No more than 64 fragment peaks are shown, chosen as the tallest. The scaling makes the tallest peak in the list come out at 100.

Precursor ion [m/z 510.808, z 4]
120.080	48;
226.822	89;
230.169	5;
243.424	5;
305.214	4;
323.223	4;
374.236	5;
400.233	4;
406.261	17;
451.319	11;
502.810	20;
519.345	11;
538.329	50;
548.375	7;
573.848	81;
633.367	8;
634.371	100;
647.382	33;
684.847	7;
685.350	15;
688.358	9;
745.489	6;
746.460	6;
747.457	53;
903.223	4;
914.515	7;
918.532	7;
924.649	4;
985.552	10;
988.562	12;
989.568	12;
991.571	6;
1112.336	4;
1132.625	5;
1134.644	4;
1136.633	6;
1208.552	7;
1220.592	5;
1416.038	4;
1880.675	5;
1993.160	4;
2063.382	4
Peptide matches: {"[+304.2071]-TIDIFAATRPQAK[+304.2071]": "near certain"}
Share of listed intensity explained: 61%; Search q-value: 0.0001; Measured neutral mass: 2039.203 Da; Order not fixed by the main ion series: T8-R9, P10-A12
Peaks accounted for: {"b3": 634.371, "y8++": 573.848, "b4": 747.457, "y7++": 538.329, "imm(F)": 120.080, "b9++": 647.382, "y6++": 502.810, "b1": 406.261, "b2": 519.345, "y1": 451.319, "y4++": 374.236, "tag ion": 305.214}

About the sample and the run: The digestion used trypsin. Analysis was carried out on Orbitrap Fusion Lumos.